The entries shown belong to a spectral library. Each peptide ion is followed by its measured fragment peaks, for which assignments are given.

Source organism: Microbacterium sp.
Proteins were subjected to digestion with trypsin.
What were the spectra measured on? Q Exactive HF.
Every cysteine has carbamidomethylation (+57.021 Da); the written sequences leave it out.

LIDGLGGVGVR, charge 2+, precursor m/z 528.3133
86.097 100 L/I immonium
110.072 3
115.087 1
120.081 4
129.103 3
136.076 3
143.081 1
157.134 1
175.119 9 y1
199.180 60 a2
201.123 1 internal-ID-CO
213.093 1
223.155 1
227.176 11 b2
229.118 2 internal-ID
267.243 1
286.140 8 internal-IDG
331.210 3 y3
342.205 3 b3
371.230 2 a4
399.225 3 b4
487.301 3 y5
544.320 21 y6
657.404 3 y7
714.425 21 y8
811.445 1 y9-H2O
829.452 50 y9
942.531 3 y10
Assignment confidence: almost certain, 99%

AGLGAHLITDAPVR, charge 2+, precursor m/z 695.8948
110.072 33 H immonium
120.081 30
129.102 11
175.119 27 y1
200.139 12
228.136 11 internal-GLG
266.125 11 internal-GAH
299.170 12 b4
371.241 9 y3
442.278 100 y4
479.277 12
507.271 10 b6
592.360 9 a7
620.355 28 b7
658.351 41 y6
733.440 9 b8
771.437 63 y7
884.510 53 y8
949.509 12 b10
1021.583 35 y9
1149.616 10
Assignment confidence: almost certain, 99%

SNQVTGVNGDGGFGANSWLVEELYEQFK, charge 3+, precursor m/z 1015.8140
229.119 13 internal-VE
274.120 9 internal-SW
286.140 29
294.181 31 y2
330.142 60 b3
404.231 13 y3-H2O
405.214 13 y3-NH3
422.239 16 y3
429.212 37 b4
530.257 28 b5
533.278 10 y4-H2O
537.283 9
551.280 45 y4
570.251 9 b6-NH3
594.295 12
686.353 12 b7
714.350 69 y5
827.425 42 y6
904.435 17
956.472 37 y7
1017.528 10
1085.512 95 y8
1146.540 14
1184.578 100 y9
1275.594 33
1297.661 64 y10
1374.658 31
1570.749 10
Assignment confidence: almost certain, 99%